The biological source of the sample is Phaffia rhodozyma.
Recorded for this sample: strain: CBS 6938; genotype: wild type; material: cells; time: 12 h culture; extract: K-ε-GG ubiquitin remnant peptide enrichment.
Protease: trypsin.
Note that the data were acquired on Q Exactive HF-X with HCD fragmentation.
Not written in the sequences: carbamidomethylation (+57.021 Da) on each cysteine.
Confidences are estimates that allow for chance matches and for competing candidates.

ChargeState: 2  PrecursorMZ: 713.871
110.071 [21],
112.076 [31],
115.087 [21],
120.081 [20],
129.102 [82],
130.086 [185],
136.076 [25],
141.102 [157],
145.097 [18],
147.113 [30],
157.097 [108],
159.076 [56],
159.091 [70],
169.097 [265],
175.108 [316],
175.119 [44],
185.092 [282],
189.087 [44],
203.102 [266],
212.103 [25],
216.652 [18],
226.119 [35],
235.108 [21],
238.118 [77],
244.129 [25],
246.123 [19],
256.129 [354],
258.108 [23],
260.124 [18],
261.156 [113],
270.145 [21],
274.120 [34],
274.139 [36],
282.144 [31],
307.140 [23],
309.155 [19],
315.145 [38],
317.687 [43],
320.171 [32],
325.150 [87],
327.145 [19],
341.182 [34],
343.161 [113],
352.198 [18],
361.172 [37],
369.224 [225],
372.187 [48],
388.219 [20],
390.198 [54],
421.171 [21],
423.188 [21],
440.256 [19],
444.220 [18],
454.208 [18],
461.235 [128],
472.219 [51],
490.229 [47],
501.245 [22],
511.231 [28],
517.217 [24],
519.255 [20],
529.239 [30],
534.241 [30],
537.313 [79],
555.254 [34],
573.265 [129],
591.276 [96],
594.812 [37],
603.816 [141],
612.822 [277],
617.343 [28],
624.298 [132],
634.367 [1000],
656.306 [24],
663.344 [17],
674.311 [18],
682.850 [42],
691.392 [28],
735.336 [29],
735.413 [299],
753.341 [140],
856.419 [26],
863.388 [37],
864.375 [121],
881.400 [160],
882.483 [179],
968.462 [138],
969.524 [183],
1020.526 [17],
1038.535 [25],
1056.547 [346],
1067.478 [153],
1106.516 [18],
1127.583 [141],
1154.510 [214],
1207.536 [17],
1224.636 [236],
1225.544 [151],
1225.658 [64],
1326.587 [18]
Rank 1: TTPASSFTPPAPPR
Chance of being right: 99%
Molecular formula: C64H99N17O20
Backbone bonds with an ion: 12 of 13
Source protein: Drebrins and related actin binding proteins (A0A0F7SLZ2)
Protein's organism: Phaffia rhodozyma
Precursor neutral mass: 1425.727 Da
Stretches of unproven order: none
Peaks accounted for:
mz,ion
175.119,y1
369.224,y3
440.256,y4
537.313,y5
634.367,y6
735.413,y7
882.483,y8
969.524,y9
1056.547,y10
1127.583,y11
1224.636,y12
612.822,y12 2+
663.344,y13 2+
203.102,b2
352.198,y3-NH3
617.343,y6-NH3
1038.535,y10-H2O
603.816,y12-H2O 2+
185.092,b2-H2O
282.144,b3-H2O
674.311,b7-H2O
175.108,a2
141.102,internal PA-CO
159.076,internal AS
169.097,internal PA
235.108,internal SF
238.118,internal PAS-H2O
256.129,internal PAS
270.145,internal TPA
343.161,internal PASS
423.188,internal SSFT
490.229,internal PASSF
591.276,internal PASSFT
120.081,imm(F)
Looks chimeric with: TTASWQEYAENK, 2+, precursor 714.33. Ions: y1 147.113, y2 261.156, b3 274.139, b4 361.172, y3 390.198, y4 461.235, y5 624.298, y6 753.341, y7 881.400, y8 1067.478, y9 1154.510, y10 1225.544, y11 1326.587